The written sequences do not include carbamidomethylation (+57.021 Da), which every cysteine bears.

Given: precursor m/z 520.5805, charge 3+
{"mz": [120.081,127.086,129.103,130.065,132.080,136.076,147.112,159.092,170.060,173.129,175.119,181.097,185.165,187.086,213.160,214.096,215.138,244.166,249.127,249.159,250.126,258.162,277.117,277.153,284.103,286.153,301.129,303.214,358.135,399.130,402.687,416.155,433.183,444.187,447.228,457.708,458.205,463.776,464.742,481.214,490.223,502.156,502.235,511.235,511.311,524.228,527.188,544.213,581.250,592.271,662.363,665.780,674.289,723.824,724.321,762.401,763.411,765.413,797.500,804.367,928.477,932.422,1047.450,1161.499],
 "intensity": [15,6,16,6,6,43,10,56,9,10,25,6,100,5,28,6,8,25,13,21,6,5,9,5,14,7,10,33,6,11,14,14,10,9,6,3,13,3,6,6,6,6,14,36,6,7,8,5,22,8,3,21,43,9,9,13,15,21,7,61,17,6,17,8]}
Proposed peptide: IVWNDQPCEDKR, very strong
Modifications: only the fixed ones
Formula: C66H102N20O22S
Calculated monoisotopic mass: 1558.7198 Da
Precursor mass error: -0.1 ppm
Matched intensity: 54%
Bonds covered: 8 of 11
Source protein: C-type lectin domain-containing protein (PSYICH_LOCUS13217, A0A9P0D2A9)
Precursor neutral mass: 1558.720 Da
Residues whose order the peaks leave open: P7-D10
Marked peaks:
ion	m/z
y1	175.12
y2	303.21
y6	804.37
y6²⁺	402.69
y7	932.42
y8	1047.45
y8²⁺	524.23
y9	1161.50
y9²⁺	581.25
y10²⁺	674.29
y11²⁺	723.82
b2	213.16
y7-H2O²⁺	457.71
y7-NH3²⁺	458.21
y10-NH3²⁺	665.78
a2	185.17
internal VW-CO	258.16
internal VW	286.15
internal WN	301.13
internal NDQ	358.14
internal WND	416.16
internal PCED	502.16
internal WNDQ	544.21
immonium W	159.09
y11²⁺ 13C	724.32

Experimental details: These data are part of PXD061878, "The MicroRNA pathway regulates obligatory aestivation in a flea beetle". Source species: Psylliodes chrysocephalus. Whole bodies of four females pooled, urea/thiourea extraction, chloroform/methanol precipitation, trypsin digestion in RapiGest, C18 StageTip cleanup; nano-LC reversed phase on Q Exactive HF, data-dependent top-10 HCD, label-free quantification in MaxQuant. The sample: material: whole body, adult females (pool of 4). Enzymatic digestion was performed using trypsin. Acquired with HCD fragmentation.